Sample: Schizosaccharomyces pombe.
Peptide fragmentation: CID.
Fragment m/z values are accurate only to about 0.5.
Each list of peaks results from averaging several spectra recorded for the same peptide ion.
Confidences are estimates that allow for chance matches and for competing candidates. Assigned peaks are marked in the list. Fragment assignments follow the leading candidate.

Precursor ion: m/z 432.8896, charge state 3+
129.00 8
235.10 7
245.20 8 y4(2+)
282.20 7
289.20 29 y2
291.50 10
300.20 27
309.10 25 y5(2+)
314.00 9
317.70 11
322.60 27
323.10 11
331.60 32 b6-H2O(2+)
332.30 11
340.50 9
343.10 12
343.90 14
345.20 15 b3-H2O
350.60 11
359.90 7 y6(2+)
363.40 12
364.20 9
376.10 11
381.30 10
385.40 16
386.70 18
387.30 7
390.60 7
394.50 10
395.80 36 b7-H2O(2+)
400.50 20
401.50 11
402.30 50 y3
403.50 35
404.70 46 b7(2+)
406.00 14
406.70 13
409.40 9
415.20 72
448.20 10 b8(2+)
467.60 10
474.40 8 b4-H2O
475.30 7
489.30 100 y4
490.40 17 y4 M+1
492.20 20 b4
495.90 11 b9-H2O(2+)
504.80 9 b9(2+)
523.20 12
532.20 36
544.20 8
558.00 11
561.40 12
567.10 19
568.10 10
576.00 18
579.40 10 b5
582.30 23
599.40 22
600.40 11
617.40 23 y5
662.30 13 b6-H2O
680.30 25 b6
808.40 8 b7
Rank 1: KYAESTQSINR (99%)
Elemental formula: C54H89N17O20
Calculated monoisotopic mass: 1295.6470 Da
Intensity explained: 44%
Bond coverage: 6 of 10